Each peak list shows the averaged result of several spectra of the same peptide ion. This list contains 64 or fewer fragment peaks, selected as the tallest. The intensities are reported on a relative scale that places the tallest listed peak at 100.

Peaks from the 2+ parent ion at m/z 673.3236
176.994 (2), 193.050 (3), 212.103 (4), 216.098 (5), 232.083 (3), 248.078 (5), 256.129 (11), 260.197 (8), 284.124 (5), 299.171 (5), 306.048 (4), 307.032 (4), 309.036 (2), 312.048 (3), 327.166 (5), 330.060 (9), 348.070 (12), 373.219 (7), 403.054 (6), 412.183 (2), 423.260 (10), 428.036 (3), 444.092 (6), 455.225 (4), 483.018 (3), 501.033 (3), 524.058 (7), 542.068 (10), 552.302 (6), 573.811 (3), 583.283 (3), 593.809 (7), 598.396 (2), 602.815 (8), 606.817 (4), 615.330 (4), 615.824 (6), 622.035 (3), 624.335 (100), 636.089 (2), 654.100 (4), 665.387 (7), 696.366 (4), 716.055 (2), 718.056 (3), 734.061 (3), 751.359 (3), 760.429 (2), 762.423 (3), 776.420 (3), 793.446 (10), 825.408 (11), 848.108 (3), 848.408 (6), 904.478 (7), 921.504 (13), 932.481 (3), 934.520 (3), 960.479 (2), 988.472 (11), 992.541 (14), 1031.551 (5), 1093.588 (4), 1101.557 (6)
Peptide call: T(ph)ATAQQLEYLK, 95%
Modified residues: phosphorylation on T1; Explained intensity: 56%; Organism: Escherichia coli
Peak assignments:
176.994 (2) "?", 193.050 (3) "?", 212.103 (4) "?", 216.098 (5) "?", 232.083 (3) "?", 248.078 (5) "?", 256.129 (11) "b3-H3PO4", 260.197 (8) "y2", 284.124 (5) "?", 299.171 (5) "?", 306.048 (4) "?", 307.032 (4) "?", 309.036 (2) "?", 312.048 (3) "?", 327.166 (5) "b4-H3PO4", 330.060 (9) "?", 348.070 (12) "?", 373.219 (7) "?", 403.054 (6) "?", 412.183 (2) "?", 423.260 (10) "y3", 428.036 (3) "?", 444.092 (6) "?", 455.225 (4) "b5-H3PO4", 483.018 (3) "?", 501.033 (3) "?", 524.058 (7) "?", 542.068 (10) "?", 552.302 (6) "y4", 573.811 (3) "y10-H2O^2", 583.283 (3) "b6-H3PO4", 593.809 (7) "?", 598.396 (2) "?", 602.815 (8) "?", 606.817 (4) "?", 615.330 (4) "?", 615.824 (6) "?", 622.035 (3) "?", 624.335 (100) "parent-H3PO4^2", 636.089 (2) "?", 654.100 (4) "?", 665.387 (7) "y5", 696.366 (4) "b7-H3PO4", 716.055 (2) "?", 718.056 (3) "?", 734.061 (3) "?", 751.359 (3) "?", 760.429 (2) "?", 762.423 (3) "?", 776.420 (3) "y6-NH3", 793.446 (10) "y6", 825.408 (11) "b8-H3PO4", 848.108 (3) "?", 848.408 (6) "?", 904.478 (7) "y7-NH3", 921.504 (13) "y7", 932.481 (3) "?", 934.520 (3) "?", 960.479 (2) "?", 988.472 (11) "b9-H3PO4", 992.541 (14) "y8", 1031.551 (5) "?", 1093.588 (4) "y9", 1101.557 (6) "b10-H3PO4"

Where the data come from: The sample derives from Escherichia coli. The experiment used HCD for fragmentation.